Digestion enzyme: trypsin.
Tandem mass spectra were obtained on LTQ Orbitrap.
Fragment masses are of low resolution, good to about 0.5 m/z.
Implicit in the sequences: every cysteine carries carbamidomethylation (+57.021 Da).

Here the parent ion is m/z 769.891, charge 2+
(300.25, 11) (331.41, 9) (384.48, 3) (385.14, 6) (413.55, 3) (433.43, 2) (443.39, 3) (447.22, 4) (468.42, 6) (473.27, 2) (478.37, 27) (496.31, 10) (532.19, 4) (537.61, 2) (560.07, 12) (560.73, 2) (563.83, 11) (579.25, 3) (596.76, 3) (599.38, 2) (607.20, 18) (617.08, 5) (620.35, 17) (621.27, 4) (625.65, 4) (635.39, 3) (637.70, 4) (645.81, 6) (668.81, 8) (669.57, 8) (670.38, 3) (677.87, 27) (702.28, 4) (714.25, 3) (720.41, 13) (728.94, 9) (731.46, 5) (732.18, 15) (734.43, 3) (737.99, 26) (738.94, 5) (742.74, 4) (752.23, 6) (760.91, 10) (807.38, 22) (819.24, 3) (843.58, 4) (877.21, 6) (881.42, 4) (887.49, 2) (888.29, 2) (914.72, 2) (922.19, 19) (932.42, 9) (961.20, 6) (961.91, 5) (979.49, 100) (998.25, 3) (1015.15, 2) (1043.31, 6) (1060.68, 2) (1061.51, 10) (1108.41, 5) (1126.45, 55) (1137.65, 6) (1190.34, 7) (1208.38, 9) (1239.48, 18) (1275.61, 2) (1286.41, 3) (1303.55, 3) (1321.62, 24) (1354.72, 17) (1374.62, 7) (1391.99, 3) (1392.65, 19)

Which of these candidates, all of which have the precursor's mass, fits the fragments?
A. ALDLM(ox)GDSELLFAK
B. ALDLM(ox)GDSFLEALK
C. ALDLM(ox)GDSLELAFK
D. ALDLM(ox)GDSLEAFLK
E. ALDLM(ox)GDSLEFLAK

ALDLM(ox)GDSLEFLAK, candidate E. Matches (b and y ions) = 21 for A, 20 for B, 22 for C, 22 for D and 25 for E.

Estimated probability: 99%
Fragment matches: {"y3": 331.41, "y4": 478.37, "y5": 607.20, "y6": 720.41, "y7": 807.38, "y8": 922.19, "y9": 979.49, "y10": 1126.45, "y10++": 563.83, "y11": 1239.48, "y11++": 620.35, "y12": 1354.72, "y12++": 677.87, "y13++": 734.43, "b3": 300.25, "b5": 560.07, "b7": 732.18, "b8": 819.24, "b9": 932.42, "b10": 1061.51, "b11": 1208.38, "b12": 1321.62, "b13": 1392.65, "y12-H2O++": 668.81, "b6-H2O": 599.38, "b7-H2O": 714.25, "b10-H2O": 1043.31, "b12-H2O": 1303.55, "b13-H2O": 1374.62, "a4": 385.14, "a5": 532.19, "precursor-H2O++": 760.91}